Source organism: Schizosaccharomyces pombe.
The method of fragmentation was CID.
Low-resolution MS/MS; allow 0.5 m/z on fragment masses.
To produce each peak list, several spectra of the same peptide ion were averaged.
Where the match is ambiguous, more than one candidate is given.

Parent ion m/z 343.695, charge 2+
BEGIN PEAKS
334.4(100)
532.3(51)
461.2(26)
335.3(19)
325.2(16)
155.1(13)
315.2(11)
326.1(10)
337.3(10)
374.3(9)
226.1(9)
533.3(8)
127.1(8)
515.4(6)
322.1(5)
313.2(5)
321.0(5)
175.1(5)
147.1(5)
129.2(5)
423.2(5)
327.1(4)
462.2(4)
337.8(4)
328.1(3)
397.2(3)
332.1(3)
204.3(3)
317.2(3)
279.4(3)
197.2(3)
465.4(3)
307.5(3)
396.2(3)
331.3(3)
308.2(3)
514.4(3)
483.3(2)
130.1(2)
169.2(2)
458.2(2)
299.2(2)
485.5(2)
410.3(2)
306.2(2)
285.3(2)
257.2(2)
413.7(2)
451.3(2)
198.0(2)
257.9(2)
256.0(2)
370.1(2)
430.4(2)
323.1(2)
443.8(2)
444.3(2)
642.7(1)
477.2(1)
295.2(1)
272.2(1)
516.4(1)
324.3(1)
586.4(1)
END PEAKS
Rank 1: GPASGLGK [99%]
Modified residues: none | Chemical formula: C29H51N9O10 | Calculated mass: 685.3759 Da | Share of listed intensity explained: 60% | Source protein: Large ribosomal subunit protein uL15m (mrpl10, Q9Y7M5) | Protein positions: 54-61 | Residues whose order the peaks leave open: none
Assigned peaks: 334.4 is prec-H2O^2, 532.3 is y(6), 461.2 is y(5), 155.1 is b(2), 315.2 is y(7)^2, 374.3 is y(4), 226.1 is b(3), 533.3 is y(6) 13C, 127.1 is a(2), 313.2 is b(4), 147.1 is y(1), 462.2 is y(5) 13C, 317.2 is y(3), 483.3 is b(6), 299.2 is y(3)-H2O